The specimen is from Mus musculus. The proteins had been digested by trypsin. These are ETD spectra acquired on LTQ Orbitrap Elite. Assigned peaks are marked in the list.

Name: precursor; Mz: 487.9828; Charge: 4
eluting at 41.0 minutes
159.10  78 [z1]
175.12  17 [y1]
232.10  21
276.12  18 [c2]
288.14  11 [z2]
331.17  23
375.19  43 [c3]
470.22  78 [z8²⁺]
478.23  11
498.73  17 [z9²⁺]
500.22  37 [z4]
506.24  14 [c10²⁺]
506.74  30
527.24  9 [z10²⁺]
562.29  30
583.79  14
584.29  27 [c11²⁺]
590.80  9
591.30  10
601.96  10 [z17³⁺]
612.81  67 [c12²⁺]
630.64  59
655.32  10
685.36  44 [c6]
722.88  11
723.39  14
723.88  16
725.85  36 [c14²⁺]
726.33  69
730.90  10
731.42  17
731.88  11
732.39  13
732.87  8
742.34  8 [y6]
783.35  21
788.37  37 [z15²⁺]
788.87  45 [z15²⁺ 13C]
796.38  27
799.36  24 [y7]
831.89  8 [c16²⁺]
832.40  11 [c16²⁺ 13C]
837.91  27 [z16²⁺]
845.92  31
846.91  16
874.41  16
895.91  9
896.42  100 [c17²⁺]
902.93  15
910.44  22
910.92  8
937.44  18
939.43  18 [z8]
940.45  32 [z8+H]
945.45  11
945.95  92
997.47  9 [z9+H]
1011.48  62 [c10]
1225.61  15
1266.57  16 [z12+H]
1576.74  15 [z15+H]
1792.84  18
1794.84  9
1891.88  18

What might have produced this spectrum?
EEVGPRDPGGRGEPDPER
ID confidence: 0.99
Other possibilities: none

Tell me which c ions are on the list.
c2, c3, c6, c10, c11, c12, c14, c16 and c17.

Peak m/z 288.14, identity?
m/z 288.14 is identified as z2, representing the last 2 residues (ER), charge 1+.

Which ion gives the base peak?
The m/z 896.42 peak is c17²⁺, meaning the first 17 residues (EEVGPRDPGGRGEPDPE), charge 2+.

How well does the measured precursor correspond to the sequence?
Computed m/z 487.9831, giving -0.7 ppm error.